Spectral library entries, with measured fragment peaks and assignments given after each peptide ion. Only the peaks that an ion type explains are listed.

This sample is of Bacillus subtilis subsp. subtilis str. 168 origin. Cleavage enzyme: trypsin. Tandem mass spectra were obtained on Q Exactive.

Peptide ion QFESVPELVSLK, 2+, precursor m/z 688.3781
101.072	3	a1
102.055	10	immonium E
120.081	100	immonium F
129.103	16	y1-H2O
130.087	3	y1-NH3
147.113	21	y1
248.139	12	a2
259.108	14	b2-NH3
276.133	6	b2
340.186	6	internal PEL
347.228	12	y3
388.152	7	b3-NH3
439.253	5	internal VPEL
446.295	3	y4
474.199	5	b4-H2O
559.384	3	y5
785.479	43	y7
799.355	3	b7-H2O
971.570	7	y9
1100.613	8	y10
Match probability: 0.99